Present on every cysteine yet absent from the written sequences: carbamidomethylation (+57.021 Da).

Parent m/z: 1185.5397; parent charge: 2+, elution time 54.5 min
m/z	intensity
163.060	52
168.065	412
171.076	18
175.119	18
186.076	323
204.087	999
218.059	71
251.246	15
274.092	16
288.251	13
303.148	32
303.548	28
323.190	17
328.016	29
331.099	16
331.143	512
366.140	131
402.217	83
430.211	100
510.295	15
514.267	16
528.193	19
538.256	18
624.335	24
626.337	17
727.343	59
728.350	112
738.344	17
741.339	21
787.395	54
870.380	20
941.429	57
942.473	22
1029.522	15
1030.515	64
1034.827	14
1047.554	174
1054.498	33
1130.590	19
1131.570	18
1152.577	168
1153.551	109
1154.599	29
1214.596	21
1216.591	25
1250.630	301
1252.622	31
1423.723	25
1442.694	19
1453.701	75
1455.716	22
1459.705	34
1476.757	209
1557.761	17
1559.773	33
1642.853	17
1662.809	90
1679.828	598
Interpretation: CGLVPVLAENYN[Glycan:HexNAc2Hex3]K at M+1 (probable, 90%)
PTMs: an N-glycan of composition HexNAc2Hex3 on N12 | Formula: C99H161N19O45S | Intensity explained: 70% | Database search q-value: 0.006 | Source protein: Serotransferrin (TF, P02787) | Residues: 421-433 | Precursor neutral mass: 2369.065 Da (M+1 peak)
Identified fragments:
m/z 168.07: oxonium HexNAc-2H2O
m/z 186.08: oxonium HexNAc-H2O
m/z 204.09: oxonium HexNAc
m/z 218.06: b2
m/z 303.15: a3
m/z 331.14: b3
m/z 366.14: oxonium HexHexNAc
m/z 402.22: a4
m/z 430.21: b4
m/z 510.30: PVLAE internal
m/z 528.19: oxonium Hex2HexNAc
m/z 538.26: y4
m/z 624.34: PVLAEN internal
m/z 626.34: b6
m/z 738.34: y6
m/z 1029.52: y9-H2O
m/z 1030.52: y9-NH3
m/z 1047.55: y9
m/z 1216.59: b11
m/z 1476.76: Y0
m/z 1679.83: Y1

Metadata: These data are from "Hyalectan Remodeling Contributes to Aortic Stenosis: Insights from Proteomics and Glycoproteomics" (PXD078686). Sample source (organism): Homo sapiens. Conditions of this sample: material: aortic valve leaflet; extract: 4 M guanidine hydrochloride extract (core matrisome), deglycosylated. The protease here was trypsin. Fragmentation by HCD; spectra measured on Q Exactive HF.